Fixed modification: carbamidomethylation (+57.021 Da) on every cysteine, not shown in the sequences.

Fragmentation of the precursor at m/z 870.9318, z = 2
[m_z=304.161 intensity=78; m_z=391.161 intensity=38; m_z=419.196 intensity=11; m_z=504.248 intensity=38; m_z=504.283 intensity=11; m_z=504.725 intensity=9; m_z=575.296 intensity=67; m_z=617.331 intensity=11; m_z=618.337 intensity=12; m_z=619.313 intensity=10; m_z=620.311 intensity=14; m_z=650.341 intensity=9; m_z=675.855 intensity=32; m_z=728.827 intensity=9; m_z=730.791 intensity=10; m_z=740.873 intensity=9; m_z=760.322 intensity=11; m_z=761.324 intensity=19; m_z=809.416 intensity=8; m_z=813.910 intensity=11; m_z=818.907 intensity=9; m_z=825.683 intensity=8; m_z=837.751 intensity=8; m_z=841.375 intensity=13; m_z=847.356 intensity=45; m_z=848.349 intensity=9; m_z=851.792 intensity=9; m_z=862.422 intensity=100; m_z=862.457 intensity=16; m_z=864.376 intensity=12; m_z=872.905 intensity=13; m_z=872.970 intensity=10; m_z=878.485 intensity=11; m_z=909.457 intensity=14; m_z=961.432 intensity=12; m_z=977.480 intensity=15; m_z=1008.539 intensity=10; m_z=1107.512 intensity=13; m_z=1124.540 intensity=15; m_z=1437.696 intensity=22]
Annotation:
m/z 304.161: y2
m/z 419.196: y3
m/z 575.296: y4
m/z 864.376: y7
m/z 977.480: y8
m/z 1124.540: y9
m/z 619.313: y10^2
m/z 675.855: y11^2
m/z 813.910: y13^2
m/z 391.161: b3
m/z 504.248: b4
m/z 617.331: b5
m/z 1437.696: b12
m/z 760.322: y6-NH3
m/z 847.356: y7-NH3
m/z 1107.512: y9-NH3
m/z 862.422: precursor-NH3^2
Candidate sequences: {"NFEIIFISSDRDER": "near certain, 99%"}
Calculated monoisotopic mass: 1739.8479 Da; Precursor mass error: +0.7 ppm; Matched intensity: 68%; Backbone bonds with an ion: 9 of 13; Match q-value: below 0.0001; Neutral mass: 1739.849 Da; Order taken from the database: F2-E3, S8-D10, E13-R14

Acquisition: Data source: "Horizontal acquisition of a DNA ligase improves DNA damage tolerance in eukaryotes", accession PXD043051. The sample material stems from Adineta vaga. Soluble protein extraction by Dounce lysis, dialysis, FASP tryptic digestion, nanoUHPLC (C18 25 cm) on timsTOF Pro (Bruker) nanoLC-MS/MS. Sample conditions: material: whole animal soluble protein extract. The digest was prepared with trypsin. What were the spectra measured on? timsTOF Pro.